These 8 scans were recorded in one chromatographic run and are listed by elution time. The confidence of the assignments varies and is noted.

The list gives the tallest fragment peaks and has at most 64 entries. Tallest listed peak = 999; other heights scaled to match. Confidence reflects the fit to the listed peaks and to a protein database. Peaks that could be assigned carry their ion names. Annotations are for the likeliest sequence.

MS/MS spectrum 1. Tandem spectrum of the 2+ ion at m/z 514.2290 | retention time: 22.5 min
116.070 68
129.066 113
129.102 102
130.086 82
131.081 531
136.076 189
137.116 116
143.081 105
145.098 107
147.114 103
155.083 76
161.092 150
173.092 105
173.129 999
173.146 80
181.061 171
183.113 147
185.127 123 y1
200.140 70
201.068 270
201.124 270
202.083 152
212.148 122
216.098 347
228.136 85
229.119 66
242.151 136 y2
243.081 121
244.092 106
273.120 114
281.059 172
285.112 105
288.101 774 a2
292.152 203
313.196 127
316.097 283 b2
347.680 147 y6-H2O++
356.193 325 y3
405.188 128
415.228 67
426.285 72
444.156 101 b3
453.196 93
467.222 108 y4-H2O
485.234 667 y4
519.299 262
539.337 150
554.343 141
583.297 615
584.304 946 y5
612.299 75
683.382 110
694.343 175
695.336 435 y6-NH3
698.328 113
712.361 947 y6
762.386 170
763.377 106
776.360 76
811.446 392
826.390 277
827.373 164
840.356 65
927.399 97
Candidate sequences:
  SC[+125.0477]QVENGR[+10.0083], high, 90%
Measured neutral mass: 1026.443 Da

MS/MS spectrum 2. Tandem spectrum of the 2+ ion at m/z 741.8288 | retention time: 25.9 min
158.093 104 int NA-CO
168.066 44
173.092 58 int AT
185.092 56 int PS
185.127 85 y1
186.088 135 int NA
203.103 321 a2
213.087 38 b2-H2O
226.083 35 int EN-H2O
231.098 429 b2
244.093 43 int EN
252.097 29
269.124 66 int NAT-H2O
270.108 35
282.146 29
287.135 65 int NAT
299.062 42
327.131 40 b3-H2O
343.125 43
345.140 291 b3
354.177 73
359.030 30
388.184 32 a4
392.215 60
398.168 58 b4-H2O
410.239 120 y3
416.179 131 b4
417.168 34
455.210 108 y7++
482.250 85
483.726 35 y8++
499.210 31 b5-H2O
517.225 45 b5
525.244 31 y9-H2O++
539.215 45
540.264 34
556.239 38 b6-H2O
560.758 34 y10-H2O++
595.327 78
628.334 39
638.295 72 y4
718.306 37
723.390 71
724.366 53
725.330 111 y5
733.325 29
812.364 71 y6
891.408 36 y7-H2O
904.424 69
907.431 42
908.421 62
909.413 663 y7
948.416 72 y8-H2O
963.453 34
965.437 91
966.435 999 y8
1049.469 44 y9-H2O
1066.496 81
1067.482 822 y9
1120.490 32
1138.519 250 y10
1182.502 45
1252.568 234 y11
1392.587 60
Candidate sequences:
  TENATGPSSC[+125.0477]PQR[+10.0083], high, 90%
Measured neutral mass: 1481.643 Da

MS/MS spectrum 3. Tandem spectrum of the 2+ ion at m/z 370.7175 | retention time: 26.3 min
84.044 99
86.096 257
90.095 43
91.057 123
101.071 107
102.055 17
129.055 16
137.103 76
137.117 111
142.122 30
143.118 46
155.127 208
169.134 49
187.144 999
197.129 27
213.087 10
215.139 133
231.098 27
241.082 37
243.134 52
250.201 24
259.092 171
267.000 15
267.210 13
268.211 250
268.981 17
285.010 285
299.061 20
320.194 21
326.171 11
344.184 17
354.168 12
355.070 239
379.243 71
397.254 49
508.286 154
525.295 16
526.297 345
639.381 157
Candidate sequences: unidentified
Measured neutral mass: 739.420 Da

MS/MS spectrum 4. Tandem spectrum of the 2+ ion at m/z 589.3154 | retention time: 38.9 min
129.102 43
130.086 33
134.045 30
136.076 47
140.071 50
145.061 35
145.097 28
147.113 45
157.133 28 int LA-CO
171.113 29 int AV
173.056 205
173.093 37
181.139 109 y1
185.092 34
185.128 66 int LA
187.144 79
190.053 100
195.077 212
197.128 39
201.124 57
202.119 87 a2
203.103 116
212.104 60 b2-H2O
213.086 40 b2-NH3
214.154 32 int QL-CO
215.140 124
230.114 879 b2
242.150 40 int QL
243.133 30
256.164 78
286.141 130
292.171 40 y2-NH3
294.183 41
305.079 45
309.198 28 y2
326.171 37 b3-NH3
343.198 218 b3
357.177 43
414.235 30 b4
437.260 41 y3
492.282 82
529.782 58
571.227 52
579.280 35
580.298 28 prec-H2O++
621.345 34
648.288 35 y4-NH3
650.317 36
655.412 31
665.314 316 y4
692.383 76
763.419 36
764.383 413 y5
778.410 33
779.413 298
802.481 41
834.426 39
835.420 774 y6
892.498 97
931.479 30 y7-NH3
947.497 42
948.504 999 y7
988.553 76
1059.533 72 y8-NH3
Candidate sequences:
  TQLAVC[+125.0477]QQR[+6.0201], high, 90%
Measured neutral mass: 1176.616 Da

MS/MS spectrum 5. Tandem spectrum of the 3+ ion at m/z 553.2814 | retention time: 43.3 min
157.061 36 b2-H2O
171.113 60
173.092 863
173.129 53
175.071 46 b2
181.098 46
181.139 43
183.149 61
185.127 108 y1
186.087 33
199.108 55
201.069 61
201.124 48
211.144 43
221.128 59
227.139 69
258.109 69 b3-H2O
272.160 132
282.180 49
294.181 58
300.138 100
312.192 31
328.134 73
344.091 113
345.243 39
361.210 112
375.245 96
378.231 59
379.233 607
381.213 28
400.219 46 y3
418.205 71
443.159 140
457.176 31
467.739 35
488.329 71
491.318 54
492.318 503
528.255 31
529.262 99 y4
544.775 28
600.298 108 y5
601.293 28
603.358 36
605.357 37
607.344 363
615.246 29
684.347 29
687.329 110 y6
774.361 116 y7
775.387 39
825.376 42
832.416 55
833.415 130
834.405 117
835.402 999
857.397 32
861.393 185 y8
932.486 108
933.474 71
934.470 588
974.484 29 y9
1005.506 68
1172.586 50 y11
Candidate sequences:
  SSTPLPTISSSAENTR(+10.01), high, 90%
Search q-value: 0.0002; Measured neutral mass: 1656.822 Da

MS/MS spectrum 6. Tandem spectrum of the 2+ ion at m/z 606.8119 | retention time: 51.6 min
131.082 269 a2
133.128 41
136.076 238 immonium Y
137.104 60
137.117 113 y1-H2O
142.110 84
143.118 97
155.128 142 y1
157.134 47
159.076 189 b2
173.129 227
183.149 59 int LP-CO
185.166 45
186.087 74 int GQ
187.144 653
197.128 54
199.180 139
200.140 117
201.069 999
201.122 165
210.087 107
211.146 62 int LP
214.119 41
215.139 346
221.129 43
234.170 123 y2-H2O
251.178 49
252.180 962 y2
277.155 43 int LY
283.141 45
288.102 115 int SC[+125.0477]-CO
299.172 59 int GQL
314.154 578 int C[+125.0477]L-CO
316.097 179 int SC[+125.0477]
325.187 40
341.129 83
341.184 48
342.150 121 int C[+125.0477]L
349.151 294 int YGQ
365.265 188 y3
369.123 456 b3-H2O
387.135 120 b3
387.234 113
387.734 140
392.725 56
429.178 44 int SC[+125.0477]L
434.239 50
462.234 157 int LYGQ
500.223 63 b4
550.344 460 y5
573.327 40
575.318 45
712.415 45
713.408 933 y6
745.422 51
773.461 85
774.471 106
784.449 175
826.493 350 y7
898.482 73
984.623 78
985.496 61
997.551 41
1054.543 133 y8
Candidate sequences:
  ASC[+125.0477]LYGQLPK[+8.0142], high, 90%
Measured neutral mass: 1211.609 Da

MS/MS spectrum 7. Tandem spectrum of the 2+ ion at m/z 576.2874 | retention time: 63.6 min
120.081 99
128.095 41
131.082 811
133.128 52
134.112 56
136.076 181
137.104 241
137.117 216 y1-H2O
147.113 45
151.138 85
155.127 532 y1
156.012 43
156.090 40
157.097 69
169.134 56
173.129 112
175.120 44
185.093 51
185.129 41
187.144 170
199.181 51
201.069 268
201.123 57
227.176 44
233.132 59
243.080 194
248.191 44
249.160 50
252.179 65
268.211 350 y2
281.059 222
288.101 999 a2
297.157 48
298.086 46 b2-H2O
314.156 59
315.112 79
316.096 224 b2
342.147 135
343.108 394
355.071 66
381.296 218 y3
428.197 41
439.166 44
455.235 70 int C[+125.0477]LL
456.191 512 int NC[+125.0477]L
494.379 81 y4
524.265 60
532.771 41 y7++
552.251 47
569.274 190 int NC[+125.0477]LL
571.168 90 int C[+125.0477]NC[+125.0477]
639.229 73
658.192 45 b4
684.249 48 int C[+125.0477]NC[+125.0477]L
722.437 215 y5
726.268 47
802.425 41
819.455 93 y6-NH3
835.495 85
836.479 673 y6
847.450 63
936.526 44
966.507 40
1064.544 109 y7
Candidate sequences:
  SC[+125.0477]NC[+125.0477]LLLK[+8.0142], high, 90%
Measured neutral mass: 1150.560 Da

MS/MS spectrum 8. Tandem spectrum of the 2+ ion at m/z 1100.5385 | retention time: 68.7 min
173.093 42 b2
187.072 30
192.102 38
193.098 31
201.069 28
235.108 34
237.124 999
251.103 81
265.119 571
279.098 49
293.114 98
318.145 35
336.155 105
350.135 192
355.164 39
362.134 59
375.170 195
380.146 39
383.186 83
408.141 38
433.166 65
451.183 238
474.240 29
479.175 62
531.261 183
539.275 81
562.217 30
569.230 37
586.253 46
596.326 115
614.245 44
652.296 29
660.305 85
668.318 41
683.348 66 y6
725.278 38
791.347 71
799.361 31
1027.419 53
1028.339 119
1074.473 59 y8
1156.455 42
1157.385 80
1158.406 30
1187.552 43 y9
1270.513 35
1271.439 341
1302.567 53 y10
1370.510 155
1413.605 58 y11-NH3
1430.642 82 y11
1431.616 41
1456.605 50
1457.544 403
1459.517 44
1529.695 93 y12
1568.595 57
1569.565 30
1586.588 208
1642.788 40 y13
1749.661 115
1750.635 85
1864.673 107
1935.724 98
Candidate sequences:
  TAIGNTLVQDIC[+125.0477]YSPDTQK[+8.0142], high, 90%
Measured neutral mass: 2199.062 Da

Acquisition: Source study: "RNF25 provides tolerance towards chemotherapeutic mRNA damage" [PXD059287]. The sample was sourced from Homo sapiens. Recorded for this sample: strain: HAP1; material: cells; dose: 5 µM; time: 4 hours; extract: diGly (ubiquitin remnant) peptide enrichment. Digest: trypsin. Spectra from Q Exactive Plus, fragmentation method HCD.